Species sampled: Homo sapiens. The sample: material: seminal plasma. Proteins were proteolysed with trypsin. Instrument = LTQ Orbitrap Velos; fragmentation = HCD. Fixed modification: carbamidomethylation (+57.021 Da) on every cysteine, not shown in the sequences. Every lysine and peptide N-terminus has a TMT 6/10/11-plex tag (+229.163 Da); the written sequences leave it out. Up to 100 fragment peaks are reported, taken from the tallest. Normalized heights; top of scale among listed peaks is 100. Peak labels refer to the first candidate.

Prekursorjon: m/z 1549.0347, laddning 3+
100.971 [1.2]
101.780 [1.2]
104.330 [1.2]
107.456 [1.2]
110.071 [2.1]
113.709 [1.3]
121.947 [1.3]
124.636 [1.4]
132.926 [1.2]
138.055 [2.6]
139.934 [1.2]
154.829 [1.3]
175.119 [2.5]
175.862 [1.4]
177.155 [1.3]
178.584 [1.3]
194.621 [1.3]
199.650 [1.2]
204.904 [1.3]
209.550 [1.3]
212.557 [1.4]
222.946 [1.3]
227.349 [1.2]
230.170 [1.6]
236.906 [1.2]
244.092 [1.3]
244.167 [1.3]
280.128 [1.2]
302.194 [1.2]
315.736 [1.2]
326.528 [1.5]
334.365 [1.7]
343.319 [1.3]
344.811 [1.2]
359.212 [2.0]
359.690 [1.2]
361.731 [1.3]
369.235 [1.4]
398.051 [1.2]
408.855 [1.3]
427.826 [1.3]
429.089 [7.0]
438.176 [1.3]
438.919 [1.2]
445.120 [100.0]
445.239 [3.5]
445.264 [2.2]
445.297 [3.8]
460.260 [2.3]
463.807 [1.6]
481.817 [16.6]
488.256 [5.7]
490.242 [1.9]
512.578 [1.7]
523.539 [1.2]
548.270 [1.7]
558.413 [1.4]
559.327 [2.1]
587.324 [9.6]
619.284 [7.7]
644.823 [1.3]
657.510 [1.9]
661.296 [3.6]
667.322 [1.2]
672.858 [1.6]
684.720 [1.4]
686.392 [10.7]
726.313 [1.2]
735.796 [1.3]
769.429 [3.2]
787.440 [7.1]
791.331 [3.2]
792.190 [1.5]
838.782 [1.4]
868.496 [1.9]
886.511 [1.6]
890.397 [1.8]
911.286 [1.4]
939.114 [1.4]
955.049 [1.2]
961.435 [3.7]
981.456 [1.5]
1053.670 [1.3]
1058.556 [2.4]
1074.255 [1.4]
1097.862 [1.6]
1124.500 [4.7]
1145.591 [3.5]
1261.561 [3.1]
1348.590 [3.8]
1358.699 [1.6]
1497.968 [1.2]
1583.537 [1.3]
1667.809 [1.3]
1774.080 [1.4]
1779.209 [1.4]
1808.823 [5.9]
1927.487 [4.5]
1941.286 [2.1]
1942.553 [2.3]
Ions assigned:
110.07	immonium H
175.12	y1
230.17	whole tag
359.21	b1
460.26	a2
488.26	b2
490.24	y3
548.27	int(PYTVS)
559.33	a3
587.32	b3
619.28	y4
686.39	b4
769.43	b5-H2O
787.44	b5
791.33	y6
868.50	b6-H2O
886.51	b6
890.40	y7
961.44	y8
1058.56	b8
1124.50	y9
1145.59	b9
1261.56	y10
1348.59	y11
1358.70	b11
1808.82	y15
Proposed sequence: EEVVTVGN[+0.9840]SVNEGLNQPTDDSCFDPYTVSHYAVGDEWER
Confidence: 0.95
PTMs: deamidation on N8 | Error: +2.3 ppm | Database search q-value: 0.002 | Protein match: Fibronectin (FN1, P02751) | Residues: 2276-2314 | Neutral mass: 4644.082 Da | Order not shown by the fragments: G7-N8, V10-N11, E12-D24, P25-V28, G34-D35, W37-E38